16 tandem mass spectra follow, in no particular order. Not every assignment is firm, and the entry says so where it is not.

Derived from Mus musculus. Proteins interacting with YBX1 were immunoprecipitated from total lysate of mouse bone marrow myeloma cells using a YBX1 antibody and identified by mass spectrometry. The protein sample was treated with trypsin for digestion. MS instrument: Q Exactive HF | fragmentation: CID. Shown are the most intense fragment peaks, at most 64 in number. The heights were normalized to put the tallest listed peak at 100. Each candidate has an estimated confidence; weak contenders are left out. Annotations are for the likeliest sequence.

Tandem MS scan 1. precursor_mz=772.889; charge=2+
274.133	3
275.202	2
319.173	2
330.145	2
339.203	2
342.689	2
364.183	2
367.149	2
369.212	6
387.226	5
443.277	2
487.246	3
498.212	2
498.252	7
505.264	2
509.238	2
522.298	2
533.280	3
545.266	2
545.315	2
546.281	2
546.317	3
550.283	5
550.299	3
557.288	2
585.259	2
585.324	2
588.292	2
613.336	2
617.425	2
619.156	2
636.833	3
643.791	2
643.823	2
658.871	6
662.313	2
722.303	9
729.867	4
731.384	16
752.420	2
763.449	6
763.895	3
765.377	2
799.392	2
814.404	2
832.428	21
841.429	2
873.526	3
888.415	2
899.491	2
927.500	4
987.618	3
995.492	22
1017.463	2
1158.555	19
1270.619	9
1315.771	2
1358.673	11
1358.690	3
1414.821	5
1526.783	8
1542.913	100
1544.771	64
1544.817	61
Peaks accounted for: {"369.212": "b4-H2O", "387.226": "b4", "498.252": "y8(2+)", "545.315": "y4", "550.283": "b5", "731.384": "y6", "763.895": "p-H2O(2+)", "814.404": "b7", "832.428": "y7", "995.492": "y8", "1158.555": "y9", "1358.673": "y11", "1544.771": "p"}
Matches:
1) SVSLYYTGEK[+57.0215]GQR [70%]

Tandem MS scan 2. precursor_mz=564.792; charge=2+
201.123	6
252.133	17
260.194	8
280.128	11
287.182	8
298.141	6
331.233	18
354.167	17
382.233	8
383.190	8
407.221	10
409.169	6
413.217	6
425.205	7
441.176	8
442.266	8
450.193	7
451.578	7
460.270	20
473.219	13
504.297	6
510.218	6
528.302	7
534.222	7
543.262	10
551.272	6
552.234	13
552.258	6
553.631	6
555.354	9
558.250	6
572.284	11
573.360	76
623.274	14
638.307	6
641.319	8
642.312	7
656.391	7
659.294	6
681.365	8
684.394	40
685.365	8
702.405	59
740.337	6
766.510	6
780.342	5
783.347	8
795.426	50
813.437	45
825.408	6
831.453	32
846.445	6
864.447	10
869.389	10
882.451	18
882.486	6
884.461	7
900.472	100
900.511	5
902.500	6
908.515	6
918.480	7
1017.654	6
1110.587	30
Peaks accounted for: {"201.123": "a2", "260.194": "y2", "280.128": "b3-H2O", "287.182": "y5(2+)", "298.141": "b3", "331.233": "y3", "407.221": "y7-H2O(2+)", "409.169": "b4-H2O", "442.266": "y4-H2O", "460.270": "y4", "555.354": "y5-H2O", "573.360": "y5", "684.394": "y6-H2O", "685.365": "y6-NH3", "702.405": "y6", "780.342": "b7-H2O", "813.437": "y7-H2O", "831.453": "y7", "869.389": "b8", "882.451": "y8-H2O", "900.472": "y8"}
Matches:
1) DLS[-18.0106]EELEALK [55%]
2) DLSE[-18.0106]ELEALK [30%]
The fragments leave the site open.

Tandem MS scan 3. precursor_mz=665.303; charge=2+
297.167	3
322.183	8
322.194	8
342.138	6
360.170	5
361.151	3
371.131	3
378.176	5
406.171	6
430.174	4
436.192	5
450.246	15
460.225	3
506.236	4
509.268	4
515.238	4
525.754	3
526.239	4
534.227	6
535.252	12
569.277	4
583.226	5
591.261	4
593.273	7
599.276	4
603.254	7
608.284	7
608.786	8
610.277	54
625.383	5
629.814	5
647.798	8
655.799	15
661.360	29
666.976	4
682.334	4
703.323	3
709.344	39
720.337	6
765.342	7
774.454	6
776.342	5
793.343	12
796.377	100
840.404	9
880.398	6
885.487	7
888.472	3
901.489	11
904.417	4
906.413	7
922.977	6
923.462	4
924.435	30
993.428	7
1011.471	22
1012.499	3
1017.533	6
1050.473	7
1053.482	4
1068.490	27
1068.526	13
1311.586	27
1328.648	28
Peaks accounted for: {"322.183": "y2", "378.176": "a5", "406.171": "b5", "450.246": "y4", "506.236": "y9(2+)", "526.239": "y10-NH3(2+)", "534.227": "b6", "599.276": "y11-H2O(2+)", "603.254": "b7-H2O", "608.284": "y11(2+)", "608.786": "y11(2+)+i", "610.277": "y5", "709.344": "y6", "720.337": "b8", "796.377": "y7", "924.435": "y8", "1011.471": "y9", "1050.473": "y10-H2O", "1068.490": "y10"}
Matches:
1) GGFGSQSVC[+57.0215]GAFR [99%]

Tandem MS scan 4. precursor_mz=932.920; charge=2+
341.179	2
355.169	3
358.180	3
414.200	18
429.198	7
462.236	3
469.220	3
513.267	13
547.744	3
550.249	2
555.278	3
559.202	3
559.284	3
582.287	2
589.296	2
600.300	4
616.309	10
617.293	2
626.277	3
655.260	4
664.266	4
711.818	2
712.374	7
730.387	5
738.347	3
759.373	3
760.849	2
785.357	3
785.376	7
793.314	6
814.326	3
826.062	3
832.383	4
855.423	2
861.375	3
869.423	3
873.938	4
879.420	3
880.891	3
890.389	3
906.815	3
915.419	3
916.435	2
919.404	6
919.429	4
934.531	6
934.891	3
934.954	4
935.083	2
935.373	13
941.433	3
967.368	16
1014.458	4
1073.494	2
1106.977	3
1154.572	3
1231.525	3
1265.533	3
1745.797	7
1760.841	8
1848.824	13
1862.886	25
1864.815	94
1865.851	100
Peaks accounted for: {"414.200": "b3", "462.236": "y4", "513.267": "b4", "559.284": "y5", "582.287": "b5-H2O", "600.300": "b5", "616.309": "y6", "832.383": "y8", "919.404": "y9", "1231.525": "b11-H2O", "1265.533": "y12"}
Matches:
1) [+57.0215]-NLEVSSC[+57.0215]VSSEGPSEAR [35%]

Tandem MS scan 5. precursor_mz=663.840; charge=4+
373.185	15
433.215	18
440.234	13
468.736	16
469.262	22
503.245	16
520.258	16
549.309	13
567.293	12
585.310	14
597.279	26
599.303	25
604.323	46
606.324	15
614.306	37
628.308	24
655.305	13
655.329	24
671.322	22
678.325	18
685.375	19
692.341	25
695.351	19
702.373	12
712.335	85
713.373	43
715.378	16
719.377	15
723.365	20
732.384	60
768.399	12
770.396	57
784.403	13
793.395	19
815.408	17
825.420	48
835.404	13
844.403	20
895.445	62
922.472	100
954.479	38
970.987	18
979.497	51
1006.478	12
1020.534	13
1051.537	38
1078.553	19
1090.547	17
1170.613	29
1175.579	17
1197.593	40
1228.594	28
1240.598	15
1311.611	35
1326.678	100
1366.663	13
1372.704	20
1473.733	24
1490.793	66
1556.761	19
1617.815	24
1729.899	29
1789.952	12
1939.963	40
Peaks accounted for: {"373.185": "int. PFQ", "468.736": "b9-H2O(2+)", "520.258": "int. PFQF", "597.279": "b5-NH3", "614.306": "b5", "655.305": "y6", "655.329": "b12-NH3(2+)", "685.375": "a6", "695.351": "b6-H2O", "712.335": "y7", "713.373": "b6", "793.395": "b7-NH3", "825.420": "y8", "922.472": "y9", "954.479": "b9", "970.987": "b18(2+)", "979.497": "y10", "1051.537": "b10", "1078.553": "y11", "1326.678": "b12", "1473.733": "b13", "1556.761": "b14-H2O", "1939.963": "y19"}
Matches:
1) YKGQHVPGSPFQFTVGPLGEGGAH[+57.0215]K [50%]
2) YKGQHVPGSPFQFTVGPLGE[+57.0215]GGAHK [20%]
The fragments leave the site open.

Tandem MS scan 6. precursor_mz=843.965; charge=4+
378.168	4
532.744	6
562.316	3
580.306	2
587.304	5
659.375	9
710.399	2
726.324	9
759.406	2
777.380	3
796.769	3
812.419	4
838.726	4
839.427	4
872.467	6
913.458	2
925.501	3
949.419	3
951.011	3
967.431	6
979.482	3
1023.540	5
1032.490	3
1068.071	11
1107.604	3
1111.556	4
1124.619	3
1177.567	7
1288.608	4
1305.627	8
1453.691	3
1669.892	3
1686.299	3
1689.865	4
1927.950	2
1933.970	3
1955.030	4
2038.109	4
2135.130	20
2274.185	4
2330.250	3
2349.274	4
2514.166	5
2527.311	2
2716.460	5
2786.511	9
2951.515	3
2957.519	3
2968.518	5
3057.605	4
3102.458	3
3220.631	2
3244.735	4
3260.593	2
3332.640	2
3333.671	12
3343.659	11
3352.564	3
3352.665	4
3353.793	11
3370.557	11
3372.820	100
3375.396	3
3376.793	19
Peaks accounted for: {"562.316": "y5", "587.304": "b5", "659.375": "y6", "812.419": "b7", "872.467": "b23(3+)", "913.458": "y8-NH3", "925.501": "b8", "951.011": "y17(2+)", "1068.071": "y19(2+)", "1107.604": "b10-H2O", "1124.619": "y20(2+)", "2135.130": "y19", "2330.250": "b21", "2349.274": "y21", "2786.511": "y25", "3244.735": "y29", "3372.820": "p"}
Matches:
1) KTDELPQLVTLPHPNLHGPEILD[+57.0215]VPSTVQK [20%]
2) KTDELPQLVTLPHPNLH[+57.0215]GPEILDVPSTVQK [10%]
The fragments leave the site open.

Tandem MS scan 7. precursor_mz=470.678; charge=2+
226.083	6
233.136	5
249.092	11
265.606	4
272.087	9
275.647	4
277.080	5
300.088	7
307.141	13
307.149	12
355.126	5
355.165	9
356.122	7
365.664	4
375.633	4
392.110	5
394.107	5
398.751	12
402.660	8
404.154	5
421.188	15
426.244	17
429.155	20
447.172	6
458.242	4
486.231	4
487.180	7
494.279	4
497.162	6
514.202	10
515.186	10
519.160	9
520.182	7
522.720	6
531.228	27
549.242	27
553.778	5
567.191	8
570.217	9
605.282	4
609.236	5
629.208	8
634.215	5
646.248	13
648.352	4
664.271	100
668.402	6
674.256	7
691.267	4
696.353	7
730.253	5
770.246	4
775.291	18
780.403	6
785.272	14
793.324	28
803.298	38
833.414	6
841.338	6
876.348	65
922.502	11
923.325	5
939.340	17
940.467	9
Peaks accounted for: {"249.092": "a2", "277.080": "b2", "307.141": "y2", "392.110": "b3", "404.154": "y3-NH3", "421.188": "y3", "487.180": "int. EDQN", "549.242": "y4", "570.217": "b5-CH4SO", "634.215": "b5", "664.271": "y5", "775.291": "y6-H2O", "793.324": "y6"}
Matches:
1) M[+15.9949]EDQNC[+57.0215]K [99%]

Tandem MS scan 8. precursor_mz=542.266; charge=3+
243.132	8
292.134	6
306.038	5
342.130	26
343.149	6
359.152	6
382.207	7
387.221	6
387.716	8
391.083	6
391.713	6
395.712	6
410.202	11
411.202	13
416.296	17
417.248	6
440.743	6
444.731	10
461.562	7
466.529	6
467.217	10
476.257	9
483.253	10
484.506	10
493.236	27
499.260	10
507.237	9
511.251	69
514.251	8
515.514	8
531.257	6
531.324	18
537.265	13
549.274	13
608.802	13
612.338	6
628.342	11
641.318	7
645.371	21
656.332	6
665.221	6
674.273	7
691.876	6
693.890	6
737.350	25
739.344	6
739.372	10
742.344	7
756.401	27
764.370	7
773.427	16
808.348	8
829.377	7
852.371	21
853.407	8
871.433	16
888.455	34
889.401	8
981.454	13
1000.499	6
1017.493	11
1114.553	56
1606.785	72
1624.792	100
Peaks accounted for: {"243.132": "int. IE", "342.130": "int. PED", "387.221": "y6(2+)", "410.202": "b4-H2O", "416.296": "y3", "444.731": "y7(2+)", "483.253": "a5", "493.236": "b5-H2O", "499.260": "int. NDLR", "511.251": "b5", "531.324": "y4", "549.274": "y9-NH3(2+)", "628.342": "y5-NH3", "645.371": "y5", "737.350": "b7", "756.401": "y6-NH3", "773.427": "y6", "852.371": "b8", "871.433": "y7-NH3", "888.455": "y7", "1017.493": "y8", "1114.553": "y9", "1624.792": "p"}
Matches:
1) QGIET[-18.0106]PEDQNDLRK [60%]
2) QGIE[-18.0106]TPEDQNDLRK [25%]
The fragments leave the site open.

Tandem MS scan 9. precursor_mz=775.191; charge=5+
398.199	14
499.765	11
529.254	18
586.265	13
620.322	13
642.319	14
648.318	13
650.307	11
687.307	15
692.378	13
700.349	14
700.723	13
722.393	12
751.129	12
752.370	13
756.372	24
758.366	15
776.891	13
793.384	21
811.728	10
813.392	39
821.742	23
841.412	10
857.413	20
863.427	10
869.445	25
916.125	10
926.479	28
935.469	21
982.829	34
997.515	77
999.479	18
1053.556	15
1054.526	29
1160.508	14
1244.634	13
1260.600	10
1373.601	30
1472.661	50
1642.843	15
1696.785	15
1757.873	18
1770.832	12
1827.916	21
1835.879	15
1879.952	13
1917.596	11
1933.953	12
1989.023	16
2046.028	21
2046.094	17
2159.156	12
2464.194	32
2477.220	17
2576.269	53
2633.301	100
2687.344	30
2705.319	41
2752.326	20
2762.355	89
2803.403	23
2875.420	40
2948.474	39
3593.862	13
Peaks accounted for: {"529.254": "y13(3+)", "620.322": "b11(2+)", "642.319": "b5", "648.318": "y5", "687.307": "y11(2+)", "756.372": "b6", "793.384": "y13(2+)", "811.728": "y20(3+)", "857.413": "y14(2+)", "869.445": "b7", "926.479": "b8", "982.829": "y25(3+)", "997.515": "b9", "999.479": "y8", "1260.600": "y21(2+)", "1373.601": "y11", "1472.661": "y12", "1696.785": "y14-NH3", "2046.028": "b18", "2159.156": "b19", "2633.301": "y22", "2762.355": "y23", "2875.420": "y24", "3593.862": "y31"}
Matches:
1) DYIHINIGALELSANH[+57.0215]NILQIVDVC[+57.0215]HDVEKDEK [65%]

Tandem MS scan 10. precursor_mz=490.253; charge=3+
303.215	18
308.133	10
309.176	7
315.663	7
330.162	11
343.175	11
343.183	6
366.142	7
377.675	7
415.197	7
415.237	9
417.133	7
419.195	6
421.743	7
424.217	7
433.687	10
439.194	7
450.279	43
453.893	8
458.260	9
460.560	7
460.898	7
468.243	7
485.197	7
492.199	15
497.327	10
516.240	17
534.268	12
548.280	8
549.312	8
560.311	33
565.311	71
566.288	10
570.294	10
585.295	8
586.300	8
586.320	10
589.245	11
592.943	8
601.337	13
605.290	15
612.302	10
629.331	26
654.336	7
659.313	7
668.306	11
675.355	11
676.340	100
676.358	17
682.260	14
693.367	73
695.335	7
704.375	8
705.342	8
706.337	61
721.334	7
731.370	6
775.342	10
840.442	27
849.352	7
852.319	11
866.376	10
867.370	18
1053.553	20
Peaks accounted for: {"303.215": "y2", "415.197": "b3", "450.279": "y3", "458.260": "int. KDTL", "516.240": "b4", "548.280": "y4-NH3", "565.311": "y4", "585.295": "y9(2+)", "612.302": "b5-NH3", "629.331": "b5", "675.355": "y5-H2O", "676.340": "y5-NH3", "693.367": "y5", "840.442": "y6"}
Matches:
1) [+57.0215]-NKDTLFQDFKR [40%]
2) NK[+57.0215]DTLFQDFKR [25%]
The fragments leave the site open.

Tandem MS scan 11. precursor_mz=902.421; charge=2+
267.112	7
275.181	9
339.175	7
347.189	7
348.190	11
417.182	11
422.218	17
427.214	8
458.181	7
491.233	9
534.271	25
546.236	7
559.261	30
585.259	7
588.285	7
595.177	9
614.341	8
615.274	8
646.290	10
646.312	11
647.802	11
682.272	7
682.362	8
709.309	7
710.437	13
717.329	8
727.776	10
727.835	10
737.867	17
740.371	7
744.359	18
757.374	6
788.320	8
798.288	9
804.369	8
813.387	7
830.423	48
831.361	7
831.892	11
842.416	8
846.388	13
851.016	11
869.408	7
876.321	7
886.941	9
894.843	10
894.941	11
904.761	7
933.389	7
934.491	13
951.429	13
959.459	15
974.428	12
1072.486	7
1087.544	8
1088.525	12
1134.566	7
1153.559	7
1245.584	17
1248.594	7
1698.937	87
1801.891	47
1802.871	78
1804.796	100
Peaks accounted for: {"348.190": "y3", "417.182": "int. C[+71.0371]LE", "534.271": "y4", "559.261": "b5", "588.285": "y5-NH3", "646.290": "b6", "717.329": "b7", "744.359": "y14(2+)", "813.387": "y8-NH3", "830.423": "y8", "959.459": "y9", "974.428": "b9", "1087.544": "y10", "1245.584": "y12"}
Matches:
1) AAC[+71.0371]LESAQEPAGAWSNK [70%]

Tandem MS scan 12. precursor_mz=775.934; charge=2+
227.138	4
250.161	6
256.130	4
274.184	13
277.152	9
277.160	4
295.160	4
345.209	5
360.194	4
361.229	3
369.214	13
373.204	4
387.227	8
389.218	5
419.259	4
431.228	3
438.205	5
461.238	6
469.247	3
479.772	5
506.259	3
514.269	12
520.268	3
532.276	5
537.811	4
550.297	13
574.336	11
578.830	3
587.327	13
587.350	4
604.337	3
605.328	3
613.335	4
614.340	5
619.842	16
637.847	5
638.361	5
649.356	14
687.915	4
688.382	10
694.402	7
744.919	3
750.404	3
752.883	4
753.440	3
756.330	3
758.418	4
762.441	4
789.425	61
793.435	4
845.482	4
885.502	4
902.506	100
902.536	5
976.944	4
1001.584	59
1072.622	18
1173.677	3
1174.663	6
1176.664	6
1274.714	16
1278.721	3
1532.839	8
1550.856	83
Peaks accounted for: {"274.184": "y2", "277.152": "b2", "360.194": "b3-H2O", "387.227": "int. LTTA", "389.218": "y3", "461.238": "b4-H2O", "532.276": "b5-H2O", "550.297": "b5", "574.336": "y4", "578.830": "y10-NH3(2+)", "587.327": "y10(2+)", "637.847": "y11(2+)", "649.356": "b6", "688.382": "y5", "694.402": "y12(2+)", "762.441": "b7", "789.425": "y6", "845.482": "b8-H2O", "902.506": "y7", "1001.584": "y8", "1072.622": "y9", "1173.677": "y10", "1274.714": "y11", "1550.856": "p"}
Matches:
1) YLTTAVITNK[+57.0215]DVR [70%]

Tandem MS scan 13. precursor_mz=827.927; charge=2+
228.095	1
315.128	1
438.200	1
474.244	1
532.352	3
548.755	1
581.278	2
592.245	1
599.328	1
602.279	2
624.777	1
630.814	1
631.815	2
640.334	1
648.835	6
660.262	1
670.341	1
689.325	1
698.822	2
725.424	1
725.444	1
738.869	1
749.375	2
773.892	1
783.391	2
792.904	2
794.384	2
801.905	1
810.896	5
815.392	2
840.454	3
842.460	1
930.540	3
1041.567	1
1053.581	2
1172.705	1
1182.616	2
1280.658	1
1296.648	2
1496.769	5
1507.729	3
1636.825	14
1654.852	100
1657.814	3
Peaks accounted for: {"228.095": "b3-H2O", "602.279": "b6", "648.835": "y11(2+)", "689.325": "b13-H2O(2+)", "725.424": "y6", "783.391": "y14-H2O(2+)", "815.392": "b8", "840.454": "y7", "1053.581": "y9", "1182.616": "y10", "1296.648": "y11", "1496.769": "y13", "1654.852": "p"}
Matches:
1) ASSLNENVDH[+57.0215]SALLK [35%]

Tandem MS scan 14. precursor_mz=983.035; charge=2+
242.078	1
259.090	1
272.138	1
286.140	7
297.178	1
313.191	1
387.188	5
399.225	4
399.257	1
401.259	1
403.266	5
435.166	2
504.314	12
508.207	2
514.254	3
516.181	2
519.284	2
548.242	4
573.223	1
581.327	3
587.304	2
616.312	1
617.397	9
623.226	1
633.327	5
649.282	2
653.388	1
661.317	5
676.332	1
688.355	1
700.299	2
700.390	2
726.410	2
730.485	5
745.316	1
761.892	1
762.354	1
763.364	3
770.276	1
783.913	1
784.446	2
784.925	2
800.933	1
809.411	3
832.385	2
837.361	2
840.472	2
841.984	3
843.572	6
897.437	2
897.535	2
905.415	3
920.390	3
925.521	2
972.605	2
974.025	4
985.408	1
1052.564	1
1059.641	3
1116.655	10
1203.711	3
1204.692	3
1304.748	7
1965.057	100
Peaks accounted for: {"286.140": "b3", "387.188": "int. GSEL", "399.225": "b4", "403.266": "y3", "504.314": "y4", "514.254": "b5", "617.397": "y5", "633.327": "a6", "661.317": "b6", "726.410": "y13(2+)", "730.485": "y6", "762.354": "b7", "783.913": "y14(2+)", "840.472": "y15(2+)", "843.572": "y7", "925.521": "y17(2+)", "972.605": "y8", "974.025": "p-H2O(2+)", "1059.641": "y9", "1116.655": "y10", "1203.711": "y11", "1304.748": "y12", "1965.057": "p"}
Matches:
1) DGIIDFTSGSELLITK[+57.0215]AK [70%]

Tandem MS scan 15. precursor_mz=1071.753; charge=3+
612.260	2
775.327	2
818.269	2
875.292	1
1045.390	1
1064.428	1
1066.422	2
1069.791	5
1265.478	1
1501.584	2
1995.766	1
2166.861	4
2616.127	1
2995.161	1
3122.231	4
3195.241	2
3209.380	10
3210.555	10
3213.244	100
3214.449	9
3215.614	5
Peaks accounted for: {"612.260": "y5", "775.327": "y6", "818.269": "b7", "875.292": "b8", "1045.390": "b10", "1064.428": "y9", "1265.478": "b12", "1501.584": "y13", "2616.127": "y25"}
Matches:
1) GYGC[+57.0215]C[+57.0215]GYGGLGYGYGGLGC[+57.0215]GYGS[-18.0106]YYGC[+57.0215]GYR [35%]

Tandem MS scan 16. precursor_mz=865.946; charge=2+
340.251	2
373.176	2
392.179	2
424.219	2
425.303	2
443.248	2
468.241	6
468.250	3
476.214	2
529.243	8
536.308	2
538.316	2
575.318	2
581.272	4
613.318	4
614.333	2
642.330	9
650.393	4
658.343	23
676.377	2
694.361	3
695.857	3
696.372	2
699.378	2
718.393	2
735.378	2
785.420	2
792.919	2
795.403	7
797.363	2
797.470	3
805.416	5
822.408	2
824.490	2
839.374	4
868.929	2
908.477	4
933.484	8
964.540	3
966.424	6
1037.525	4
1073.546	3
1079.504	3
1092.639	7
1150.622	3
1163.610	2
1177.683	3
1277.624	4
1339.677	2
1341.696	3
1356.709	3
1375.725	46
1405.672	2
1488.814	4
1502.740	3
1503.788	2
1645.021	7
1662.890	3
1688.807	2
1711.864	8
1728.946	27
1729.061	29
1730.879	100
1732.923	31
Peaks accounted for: {"373.176": "y3-H2O", "468.250": "int. PQLE", "581.272": "b5", "658.343": "y6", "694.361": "b6", "718.393": "int. PQLELH", "735.378": "b13(2+)", "795.403": "y7", "908.477": "y8", "1037.525": "y9", "1073.546": "b9", "1150.622": "y10", "1375.725": "y12", "1488.814": "y13", "1730.879": "p"}
Matches:
1) C[+39.9949]VLPQLELHPGLEDK [75%]